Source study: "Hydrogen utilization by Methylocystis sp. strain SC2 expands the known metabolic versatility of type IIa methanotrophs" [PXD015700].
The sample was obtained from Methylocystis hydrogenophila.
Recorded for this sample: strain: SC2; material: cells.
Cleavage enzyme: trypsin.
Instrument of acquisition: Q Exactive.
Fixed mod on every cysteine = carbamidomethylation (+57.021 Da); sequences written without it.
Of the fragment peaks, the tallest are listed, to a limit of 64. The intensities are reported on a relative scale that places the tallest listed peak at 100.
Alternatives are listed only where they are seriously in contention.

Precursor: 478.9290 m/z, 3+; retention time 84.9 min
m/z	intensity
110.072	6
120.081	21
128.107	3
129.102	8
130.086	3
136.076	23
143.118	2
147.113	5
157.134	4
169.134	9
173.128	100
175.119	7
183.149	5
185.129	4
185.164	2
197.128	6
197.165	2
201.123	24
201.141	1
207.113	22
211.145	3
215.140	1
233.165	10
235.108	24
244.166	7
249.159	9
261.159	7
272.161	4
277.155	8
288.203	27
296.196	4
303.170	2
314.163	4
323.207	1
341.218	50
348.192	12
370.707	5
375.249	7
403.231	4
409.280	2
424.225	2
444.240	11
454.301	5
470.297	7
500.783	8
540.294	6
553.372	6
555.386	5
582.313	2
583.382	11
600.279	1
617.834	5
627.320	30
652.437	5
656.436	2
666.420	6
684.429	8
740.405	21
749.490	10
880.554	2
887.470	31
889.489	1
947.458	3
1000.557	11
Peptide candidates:
- SLAYLFISHDLR (firm, 99%)
Modifications: none | Monoisotopic mass: 1433.7667 Da | Precursor mass error: -1.1 ppm | Measured neutral mass: 1433.765 Da
Fragment annotation:
173.128  a2
887.470  y7
627.320  y5
288.203  y2
201.123  b2
235.108  AY internal
136.076  Imm-Y
207.113  AY-CO internal
740.405  y6
120.081  Imm-F
348.192  LAY internal
1000.557  y8
444.240  y7++
233.165  LF-CO internal
249.159  YL-CO internal
500.783  y8++
277.155  YL internal
261.159  LF internal
175.119  y1
244.166  a3
110.072  Imm-H
540.294  y4
617.834  y10++
370.707  y6++
272.161  b3
403.231  y3
157.134  LA-CO internal
314.163  y5++
185.129  LA internal
424.225  YLF internal
582.313  y9++